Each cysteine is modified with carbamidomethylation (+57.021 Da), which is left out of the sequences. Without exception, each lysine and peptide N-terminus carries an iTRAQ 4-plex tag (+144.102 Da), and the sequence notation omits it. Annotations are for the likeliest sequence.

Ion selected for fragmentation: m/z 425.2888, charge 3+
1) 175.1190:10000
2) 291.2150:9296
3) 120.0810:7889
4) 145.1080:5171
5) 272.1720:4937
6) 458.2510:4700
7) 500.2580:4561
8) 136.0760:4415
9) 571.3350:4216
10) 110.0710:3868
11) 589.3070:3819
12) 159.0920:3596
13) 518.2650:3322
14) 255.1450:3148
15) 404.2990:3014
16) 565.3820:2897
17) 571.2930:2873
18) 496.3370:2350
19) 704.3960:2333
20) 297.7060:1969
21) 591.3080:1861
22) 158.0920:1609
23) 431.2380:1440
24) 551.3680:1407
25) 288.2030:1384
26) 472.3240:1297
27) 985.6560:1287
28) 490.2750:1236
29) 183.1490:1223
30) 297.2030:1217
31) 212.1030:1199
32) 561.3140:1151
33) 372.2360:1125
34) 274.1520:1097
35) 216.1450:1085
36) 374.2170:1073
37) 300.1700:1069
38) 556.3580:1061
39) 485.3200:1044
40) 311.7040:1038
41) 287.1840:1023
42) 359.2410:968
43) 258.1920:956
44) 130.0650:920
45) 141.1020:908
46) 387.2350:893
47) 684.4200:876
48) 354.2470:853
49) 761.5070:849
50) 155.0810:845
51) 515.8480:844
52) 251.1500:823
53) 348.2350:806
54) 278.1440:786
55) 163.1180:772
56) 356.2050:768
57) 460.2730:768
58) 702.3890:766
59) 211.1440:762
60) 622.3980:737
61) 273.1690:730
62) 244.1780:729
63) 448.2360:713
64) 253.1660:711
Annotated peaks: 291.2150: y1 | 120.0810: immonium F | 145.1080: tag ion | 404.2990: y2 | 496.3370: b3-NH3 | 551.3680: y3 | 761.5070: y5 | 515.8480: y7 2+ | 244.1780: b1
Candidate: VIRPLFLK
ID confidence: fairly confident, 90%
PTMs: only the fixed ones; Chemical formula: C57[13C]6H108N14[15N]2O11; Calculated monoisotopic mass: 1272.8525 Da; Mass error: -6.3 ppm; Share of listed intensity explained: 24%; Species: Mus musculus; Order not shown by the fragments: I2-R3, P4-L5

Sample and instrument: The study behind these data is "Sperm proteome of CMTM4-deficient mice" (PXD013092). The sample analysed here came from Mus musculus. Sample details: material: sperm; itraq mix: Cmtm4 knockout and wild type. The proteins were cleaved with trypsin. Data were collected on Q Exactive.